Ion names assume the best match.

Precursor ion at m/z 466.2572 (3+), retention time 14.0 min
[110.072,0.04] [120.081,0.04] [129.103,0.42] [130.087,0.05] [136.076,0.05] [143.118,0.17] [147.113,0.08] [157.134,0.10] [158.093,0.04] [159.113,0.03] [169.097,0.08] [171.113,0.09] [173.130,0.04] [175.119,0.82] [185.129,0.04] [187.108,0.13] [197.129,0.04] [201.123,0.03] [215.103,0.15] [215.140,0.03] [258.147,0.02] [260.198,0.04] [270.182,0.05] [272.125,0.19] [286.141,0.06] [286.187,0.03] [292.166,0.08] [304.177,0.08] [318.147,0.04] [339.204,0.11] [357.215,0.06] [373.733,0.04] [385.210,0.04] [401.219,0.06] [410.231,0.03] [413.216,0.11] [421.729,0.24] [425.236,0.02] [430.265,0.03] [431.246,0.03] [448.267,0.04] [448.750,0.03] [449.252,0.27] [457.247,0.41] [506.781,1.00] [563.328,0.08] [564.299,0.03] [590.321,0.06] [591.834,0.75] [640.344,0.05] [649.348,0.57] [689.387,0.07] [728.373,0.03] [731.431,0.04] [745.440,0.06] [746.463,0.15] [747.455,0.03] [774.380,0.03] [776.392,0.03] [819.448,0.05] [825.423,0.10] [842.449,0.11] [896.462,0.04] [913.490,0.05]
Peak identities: 175.119 y1 +R, 401.219 y3 +PE, 842.449 y7, 421.729 y7++, 913.490 y8 +A, 457.247 y8++, 506.781 y9++ +V, 563.328 y10++ +I, 591.834 y11++ +G, 649.348 y12++ +D, 215.103 b2 +VD, 272.125 b3 +G, 385.210 b4 +I, 158.093 y1-NH3, 728.373 y6-NH3, 825.423 y7-NH3, 413.216 y7-NH3++, 896.462 y8-NH3, 187.108 a2, 357.215 a4, 143.118 int GI-CO, 169.097 int AP, 171.113 int GI, 270.182 int GIV, 286.141 int DGI
First choice: VDGIVAPSTRPER, 99%
PTMs: none
Theoretical neutral mass: 1395.7470 Da
Error: +2.0 ppm
Matched intensity: 69%
Bonds covered: 8 of 12
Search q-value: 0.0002
Protein: Orotidine 5'-phosphate decarboxylase (pyrF, Q6LZM2)
Residues: 144-156
Protein's organism: Methanococcus maripaludis
Neutral mass: 1395.750 Da

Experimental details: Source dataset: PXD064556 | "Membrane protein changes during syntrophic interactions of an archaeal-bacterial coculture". Organisms in this study: Nitratidesulfovibrio vulgaris str. Hildenborough and Methanococcus maripaludis S2. Conditions of this sample: treatment: monoculture; material: whole cells; medium: CCMA medium, anaerobic, 37 °C; time: stationary phase. Enzymatic digestion was performed using trypsin. MS instrument: Orbitrap Exploris 480 | fragmentation: HCD.